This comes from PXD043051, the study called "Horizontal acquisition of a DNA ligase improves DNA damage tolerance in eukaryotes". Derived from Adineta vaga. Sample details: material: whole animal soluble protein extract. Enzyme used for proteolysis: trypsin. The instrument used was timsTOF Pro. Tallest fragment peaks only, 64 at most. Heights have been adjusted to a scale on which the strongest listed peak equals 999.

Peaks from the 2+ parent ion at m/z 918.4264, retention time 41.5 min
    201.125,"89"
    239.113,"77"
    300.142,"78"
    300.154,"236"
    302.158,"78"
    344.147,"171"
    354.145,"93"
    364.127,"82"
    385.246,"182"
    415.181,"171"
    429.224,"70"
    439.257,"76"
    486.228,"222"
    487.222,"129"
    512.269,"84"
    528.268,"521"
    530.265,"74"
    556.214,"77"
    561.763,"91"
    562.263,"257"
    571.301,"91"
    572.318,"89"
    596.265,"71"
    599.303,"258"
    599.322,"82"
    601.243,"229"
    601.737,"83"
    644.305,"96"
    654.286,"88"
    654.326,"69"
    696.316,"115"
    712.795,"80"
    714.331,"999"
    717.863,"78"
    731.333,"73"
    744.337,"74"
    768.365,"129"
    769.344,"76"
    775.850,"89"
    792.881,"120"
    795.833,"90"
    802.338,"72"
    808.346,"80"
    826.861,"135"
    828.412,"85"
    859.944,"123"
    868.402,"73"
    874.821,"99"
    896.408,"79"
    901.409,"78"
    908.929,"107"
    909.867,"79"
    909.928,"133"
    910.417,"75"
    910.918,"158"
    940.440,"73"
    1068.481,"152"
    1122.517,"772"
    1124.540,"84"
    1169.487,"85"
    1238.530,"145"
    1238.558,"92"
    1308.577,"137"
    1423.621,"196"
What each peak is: [(654.326, "y5"), (768.365, "y6"), (1122.517, "y9"), (561.763, "y9^2+"), (1308.577, "y11"), (1423.621, "y12"), (300.154, "b3"), (528.268, "b5"), (599.303, "b6"), (714.331, "b7"), (1068.481, "b10"), (696.316, "b7-H2O"), (344.147, "internal DID"), (415.181, "internal DIDA")]
Peptide candidates:
* ALDIDADPQENTSYQR (prob. 90%)
Chemical formula: C76H118N22O31
Calculated monoisotopic mass: 1834.8333 Da
Intensity explained: 44%
Bond coverage: 7 of 15
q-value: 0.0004
Stretches of unproven order: A1-D3, P8-E10, T12-R16